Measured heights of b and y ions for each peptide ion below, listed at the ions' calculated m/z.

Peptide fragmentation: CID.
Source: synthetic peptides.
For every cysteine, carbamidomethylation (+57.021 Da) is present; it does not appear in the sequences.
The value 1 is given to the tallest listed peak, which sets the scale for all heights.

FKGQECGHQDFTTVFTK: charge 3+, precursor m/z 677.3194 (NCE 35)
198.12 ... 0.01 y3^2
231.13 ... 0.03 b4^2
247.65 ... 0.01 y4^2
248.16 ... 0.02 y2
276.17 ... 0.06 b2
298.18 ... 0.01 y5^2
333.19 ... 0.01 b3
375.67 ... 0.01 b6^2
395.23 ... 0.05 y3
404.18 ... 0.01 b7^2
422.23 ... 0.01 y7^2
461.25 ... 0.01 b4
472.71 ... 0.03 b8^2
494.30 ... 0.01 y4
536.74 ... 0.06 b9^2
543.78 ... 0.01 y9^2
590.29 ... 0.02 b5
594.25 ... 0.08 b10^2
595.34 ... 0.06 y5
612.31 ... 0.05 y10^2
640.82 ... 0.04 y11^2
696.39 ... 0.05 y6
718.31 ... 0.02 b12^2
720.83 ... 0.08 y12^2
750.32 ... 0.03 b6
768.83 ... 0.03 b13^2
785.35 ... 0.02 y13^2
807.35 ... 0.01 b7
818.36 ... 0.06 b14^2
843.46 ... 0.06 y7
849.38 ... 0.02 y14^2
877.89 ... 1.00 y15^2
891.90 ... 0.06 b15^2
941.94 ... 0.02 y16^2
942.42 ... 0.05 b16^2
944.40 ... 0.04 b8
958.49 ... 0.08 y8
1072.46 ... 0.01 b9
1086.55 ... 0.04 y9
1187.49 ... 0.01 b10
1223.61 ... 0.01 y10
1280.63 ... 0.01 y11
1334.56 ... 0.01 b11
1435.61 ... 0.01 b12
1440.66 ... 0.01 y12
1536.65 ... 0.01 b13
1569.70 ... 0.01 y13

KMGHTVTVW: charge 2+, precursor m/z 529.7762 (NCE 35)
205.10 ... 0.38 y1
227.62 ... 0.01 b4^2
260.14 ... 0.01 b2
278.14 ... 0.01 b5^2
304.17 ... 0.15 y2
317.16 ... 0.01 b3
327.67 ... 0.02 b6^2
371.70 ... 0.01 y6^2
378.20 ... 0.09 b7^2
400.21 ... 0.01 y7^2
405.21 ... 0.19 y3
427.73 ... 0.90 b8^2
454.22 ... 0.11 b4
465.73 ... 0.01 y8^2
504.28 ... 0.03 y4
555.27 ... 0.04 b5
605.33 ... 0.03 y5
654.34 ... 0.26 b6
742.39 ... 0.01 y6
755.39 ... 0.20 b7
799.41 ... 0.04 y7
854.46 ... 1.00 b8
930.45 ... 0.06 y8

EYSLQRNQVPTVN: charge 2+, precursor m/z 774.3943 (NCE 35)
232.13 ... 0.01 y2
293.11 ... 0.01 b2
333.18 ... 0.01 y3
380.15 ... 0.01 b3
430.23 ... 0.59 y4
446.22 ... 0.01 b7^2
464.25 ... 0.01 y8^2
493.23 ... 0.01 b4
510.25 ... 0.01 b8^2
528.28 ... 0.01 y9^2
529.30 ... 0.05 y5
559.78 ... 0.02 b9^2
584.83 ... 0.01 y10^2
608.31 ... 0.01 b10^2
621.29 ... 0.01 b5
628.34 ... 0.01 y11^2
657.36 ... 0.01 y6
658.83 ... 0.05 b11^2
708.37 ... 0.35 b12^2
709.87 ... 0.01 y12^2
777.39 ... 0.01 b6
891.43 ... 0.01 b7
927.50 ... 0.03 y8
1019.49 ... 0.06 b8
1055.56 ... 0.02 y9
1118.56 ... 1.00 b9
1168.64 ... 0.01 y10
1215.61 ... 0.01 b10
1255.68 ... 0.01 y11
1316.66 ... 0.01 b11
1415.73 ... 0.01 b12
1418.74 ... 0.01 y12

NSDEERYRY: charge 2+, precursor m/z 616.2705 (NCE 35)
182.08 ... 0.01 y1
202.08 ... 0.04 b2
317.11 ... 0.03 b3
329.18 ... 0.28 y4^2
338.18 ... 0.12 y2
366.15 ... 0.01 b6^2
393.70 ... 0.51 y5^2
446.15 ... 0.02 b4
458.22 ... 1.00 y6^2
501.25 ... 0.18 y3
515.73 ... 0.22 y7^2
525.73 ... 0.39 b8^2
559.25 ... 0.11 y8^2
575.19 ... 0.04 b5
657.35 ... 0.11 y4
731.30 ... 0.08 b6
786.39 ... 0.02 y5
894.36 ... 0.05 b7
915.43 ... 0.01 y6
1030.46 ... 0.01 y7
1050.46 ... 0.01 b8
1117.49 ... 0.01 y8

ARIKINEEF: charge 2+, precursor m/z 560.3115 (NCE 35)
166.09 ... 0.06 y1
228.15 ... 0.12 b2
235.17 ... 0.01 b4^2
291.71 ... 0.01 b5^2
295.13 ... 0.04 y2
341.23 ... 0.09 b3
348.73 ... 0.03 b6^2
390.20 ... 0.06 y6^2
413.25 ... 0.15 b7^2
424.17 ... 0.03 y3
446.74 ... 0.09 y7^2
469.32 ... 0.62 b4
477.77 ... 1.00 b8^2
524.79 ... 0.04 y8^2
538.21 ... 0.06 y4
582.41 ... 0.16 b5
651.30 ... 0.03 y5
696.45 ... 0.17 b6
779.39 ... 0.02 y6
825.49 ... 0.24 b7
892.48 ... 0.05 y7
954.54 ... 0.07 b8

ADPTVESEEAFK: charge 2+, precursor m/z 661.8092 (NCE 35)
187.07 ... 0.01 b2
284.12 ... 0.01 b3
294.18 ... 0.02 y2
365.22 ... 0.01 y3
385.17 ... 0.01 b4
420.19 ... 0.01 y7^2
484.24 ... 0.06 b5
494.26 ... 0.02 y4
520.25 ... 0.01 y9^2
568.78 ... 1.00 y10^2
613.28 ... 0.04 b6
623.30 ... 0.02 y5
626.29 ... 0.01 y11^2
700.31 ... 0.01 b7
710.34 ... 0.04 y6
829.36 ... 0.01 b8
839.38 ... 0.15 y7
938.45 ... 0.03 y8
958.40 ... 0.01 b9
1029.44 ... 0.03 b10
1039.49 ... 0.01 y9
1136.55 ... 0.02 y10
1176.51 ... 0.03 b11
1251.57 ... 0.01 y11

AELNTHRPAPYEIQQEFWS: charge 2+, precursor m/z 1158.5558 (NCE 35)
529.26 ... 0.02 b5
568.24 ... 0.01 y4
666.32 ... 0.06 b6
696.30 ... 0.01 y5
746.88 ... 0.06 b13^2
810.91 ... 0.12 b14^2
822.42 ... 0.57 b7
824.36 ... 0.09 y6
874.94 ... 0.39 b15^2
894.43 ... 0.09 y14^2
919.47 ... 0.04 b8
937.44 ... 0.06 y7
939.46 ... 1.00 b16^2
944.95 ... 0.09 y15^2
990.51 ... 0.34 b9
1066.48 ... 0.04 y8
1123.04 ... 0.09 y18^2
1229.55 ... 0.01 y9
1250.63 ... 0.15 b11
1379.67 ... 0.29 b12
1492.75 ... 0.32 b13
1494.69 ... 0.41 y12
1620.81 ... 0.22 b14
1650.79 ... 0.17 y13
1748.87 ... 0.06 b15
1787.85 ... 0.04 y14
1877.91 ... 0.03 b16
1888.90 ... 0.01 y15

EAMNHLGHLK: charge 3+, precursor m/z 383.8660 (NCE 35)
147.11 ... 0.02 y1
199.13 ... 0.01 y3^2
201.09 ... 0.01 b2
227.64 ... 0.02 y4^2
260.20 ... 0.03 y2
284.18 ... 0.04 y5^2
292.12 ... 0.01 b5^2
332.13 ... 0.01 b3
348.66 ... 0.01 b6^2
352.71 ... 0.09 y6^2
397.26 ... 0.02 y3
409.74 ... 1.00 y7^2
445.70 ... 0.01 b8^2
446.17 ... 0.01 b4
454.28 ... 0.04 y4
475.26 ... 0.54 y8^2
502.24 ... 0.04 b9^2
510.77 ... 0.02 y9^2
567.36 ... 0.02 y5
583.23 ... 0.01 b5
704.42 ... 0.01 y6
753.33 ... 0.01 b7
818.46 ... 0.01 y7

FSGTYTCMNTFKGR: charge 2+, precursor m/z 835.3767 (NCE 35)
232.14 ... 0.01 y2
235.11 ... 0.01 b2
292.13 ... 0.01 b3
360.24 ... 0.13 y3
393.18 ... 0.05 b4
427.22 ... 0.01 y7^2
507.24 ... 0.23 y8^2
507.30 ... 0.23 y4
556.24 ... 0.04 b5
557.76 ... 0.10 y9^2
608.35 ... 0.17 y5
639.29 ... 0.32 y10^2
657.29 ... 0.04 b6
689.82 ... 0.15 y11^2
718.33 ... 0.73 y12^2
722.39 ... 0.32 y6
748.32 ... 0.03 b13^2
761.84 ... 0.45 y13^2
817.32 ... 1.00 b7
853.43 ... 0.28 y7
948.36 ... 0.02 b8
1013.47 ... 0.63 y8
1062.40 ... 0.04 b9
1114.51 ... 0.94 y9
1163.45 ... 0.04 b10
1277.58 ... 0.35 y10
1310.52 ... 0.02 b11
1378.62 ... 0.02 y11
1435.65 ... 0.05 y12
1438.61 ... 0.06 b12
1495.63 ... 0.04 b13
1522.68 ... 0.01 y13

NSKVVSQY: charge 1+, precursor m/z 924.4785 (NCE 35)
310.14 ... 0.02 y2
330.18 ... 0.10 b3
397.17 ... 0.05 y3
429.25 ... 0.63 b4
496.24 ... 0.03 y4
528.31 ... 1.00 b5
595.31 ... 0.11 y5
615.35 ... 0.34 b6
723.40 ... 0.37 y6
743.40 ... 0.95 b7
810.44 ... 0.13 y7

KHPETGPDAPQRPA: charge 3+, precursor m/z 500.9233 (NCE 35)
172.11 ... 0.01 y3^2
182.11 ... 0.01 b3^2
187.11 ... 0.04 y2
236.14 ... 0.01 y4^2
246.63 ... 0.01 b4^2
266.16 ... 0.13 b2
284.66 ... 0.60 y5^2
297.16 ... 0.01 b5^2
320.18 ... 0.08 y6^2
325.67 ... 0.02 b6^2
343.21 ... 0.08 y3
363.21 ... 0.02 b3
374.19 ... 0.06 b7^2
377.70 ... 0.01 y7^2
426.22 ... 0.13 y8^2
431.71 ... 0.20 b8^2
454.73 ... 0.09 y9^2
467.22 ... 1.00 b9^2
471.27 ... 0.19 y4
492.26 ... 0.28 b4
505.26 ... 0.01 y10^2
515.75 ... 0.04 b10^2
568.32 ... 0.79 y5
579.78 ... 0.06 b11^2
593.30 ... 0.02 b5
618.30 ... 0.85 y12^2
639.36 ... 0.14 y6
650.33 ... 0.08 b6
657.83 ... 0.13 b12^2
686.83 ... 0.03 y13^2
706.36 ... 0.02 b13^2
747.38 ... 0.01 b7
754.38 ... 0.05 y7
851.44 ... 0.01 y8
862.41 ... 0.04 b8
908.46 ... 0.01 y9
933.44 ... 0.17 b9
1009.51 ... 0.01 y10
1138.55 ... 0.01 y11

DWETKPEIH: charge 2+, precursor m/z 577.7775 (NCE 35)
248.13 ... 0.01 y4^2
269.16 ... 0.38 y2
302.11 ... 0.42 b2
312.18 ... 0.02 y5^2
330.65 ... 0.05 b5^2
362.70 ... 0.04 y6^2
379.18 ... 0.01 b6^2
398.20 ... 0.03 y3
427.22 ... 0.10 y7^2
431.16 ... 0.20 b3
443.70 ... 0.02 b7^2
495.26 ... 0.85 y4
500.24 ... 0.05 b8^2
520.26 ... 0.75 y8^2
532.20 ... 0.24 b4
623.35 ... 0.33 y5
660.30 ... 0.05 b5
724.40 ... 1.00 y6
757.35 ... 0.02 b6
853.44 ... 0.65 y7
886.39 ... 0.40 b7
999.48 ... 0.49 b8
1039.52 ... 0.01 y8

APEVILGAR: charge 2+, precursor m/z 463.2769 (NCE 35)
169.10 ... 0.12 b2
175.12 ... 0.04 y1
246.16 ... 0.06 y2
265.18 ... 0.02 y5^2
298.14 ... 0.21 b3
303.18 ... 0.74 y3
314.71 ... 0.01 y6^2
379.23 ... 0.04 y7^2
397.21 ... 0.35 b4
416.26 ... 0.61 y4
427.76 ... 1.00 y8^2
510.29 ... 0.28 b5
529.35 ... 0.82 y5
623.38 ... 0.43 b6
628.41 ... 0.47 y6
680.40 ... 0.05 b7
751.43 ... 0.04 b8
757.46 ... 0.51 y7
854.51 ... 0.01 y8

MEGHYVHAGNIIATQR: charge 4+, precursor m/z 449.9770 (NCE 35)
152.09 ... 0.01 y2^2
175.12 ... 0.01 y1
202.62 ... 0.01 y3^2
228.09 ... 0.01 b4^2
238.13 ... 0.04 y4^2
261.09 ... 0.01 b2
285.46 ... 0.01 b7^3
294.68 ... 0.02 y5^2
303.18 ... 0.02 y2
309.14 ... 0.01 b8^3
309.62 ... 0.01 b5^2
318.11 ... 0.01 b3
328.14 ... 0.01 b9^3
351.22 ... 0.01 y6^2
359.15 ... 0.01 b6^2
366.16 ... 0.01 b10^3
393.89 ... 0.01 y11^3
404.23 ... 0.17 y3
408.24 ... 0.01 y7^2
427.68 ... 0.01 b7^2
436.75 ... 0.03 y8^2
441.55 ... 0.10 b12^3
448.25 ... 0.01 y12^3
463.20 ... 0.01 b8^2
465.23 ... 0.01 b13^3
472.27 ... 0.01 y9^2
475.26 ... 1.00 y4
491.71 ... 0.01 b9^2
493.93 ... 0.01 y13^3
498.91 ... 0.02 b14^3
512.94 ... 0.01 y14^3
540.80 ... 0.01 y10^2
541.60 ... 0.01 b15^3
548.74 ... 0.08 b10^2
588.35 ... 0.02 y5
590.33 ... 0.01 y11^2
618.23 ... 0.01 b5
661.82 ... 0.18 b12^2
697.34 ... 0.03 b13^2
701.43 ... 0.01 y6
717.30 ... 0.01 b6
740.39 ... 0.01 y13^2
747.86 ... 0.01 b14^2
833.43 ... 0.01 y15^2
854.36 ... 0.01 b7
925.40 ... 0.01 b8
1096.46 ... 0.01 b10